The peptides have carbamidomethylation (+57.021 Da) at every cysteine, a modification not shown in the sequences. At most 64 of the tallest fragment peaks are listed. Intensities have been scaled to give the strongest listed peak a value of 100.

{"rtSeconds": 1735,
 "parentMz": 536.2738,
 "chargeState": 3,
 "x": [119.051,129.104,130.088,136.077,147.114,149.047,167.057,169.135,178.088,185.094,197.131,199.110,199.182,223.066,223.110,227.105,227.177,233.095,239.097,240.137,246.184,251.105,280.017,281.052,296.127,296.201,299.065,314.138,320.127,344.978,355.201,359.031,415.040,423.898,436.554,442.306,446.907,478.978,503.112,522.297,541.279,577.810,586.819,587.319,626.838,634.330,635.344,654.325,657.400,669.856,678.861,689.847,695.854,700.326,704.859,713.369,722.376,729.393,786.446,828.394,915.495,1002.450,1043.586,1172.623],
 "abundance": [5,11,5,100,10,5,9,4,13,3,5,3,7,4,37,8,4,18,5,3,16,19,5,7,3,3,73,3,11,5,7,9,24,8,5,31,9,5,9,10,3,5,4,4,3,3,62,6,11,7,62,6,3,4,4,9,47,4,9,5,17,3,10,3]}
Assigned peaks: y1-H2O = 129.104, y1-NH3 = 130.088, immonium Y = 136.077, y1 = 147.114, int(PV-CO) = 169.135, int(SP) = 185.094, int(PV) = 197.131, int(PE-CO) = 199.110, a2 = 223.110, int(PE) = 227.105, b2-H2O = 233.095, y2 = 246.184, b2 = 251.105, int(SPE-H2O) = 296.127, int(PVV) = 296.201, int(SPE) = 314.138, b3-H2O = 320.127, int(PEK) = 355.201, y11^3 = 423.898, y4 = 442.306, y9^2 = 522.297, y10-H2O^2 = 577.810, y10^2 = 586.819, y10^2 M+1 = 587.319, y11-NH3^2 = 626.838, y11^2 = 635.344, y6 = 657.400, y12-H2O^2 = 669.856, y12^2 = 678.861, int(PEKEES) = 700.326, y13-H2O^2 = 713.369, y13^2 = 722.376, y7 = 786.446, y8 = 915.495, y9 = 1043.586, y10 = 1172.623
Proposed peptides:
* YSSPEKEESQPVVK, 99%
PTMs: none
Monoisotopic mass: 1605.7886 Da
Mass error: +6.8 ppm
Bond coverage: 11 of 13
Protein match: Neuronal acetylcholine receptor subunit beta-3 (CHRNB3, Q05901)
Protein positions: 356-369
Precursor neutral mass: 1605.800 Da
Order taken from the database: S9-Q10, P11-V12

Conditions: Source species: Homo sapiens. Digestion of the proteins employed trypsin. The peptide ions were fragmented by HCD.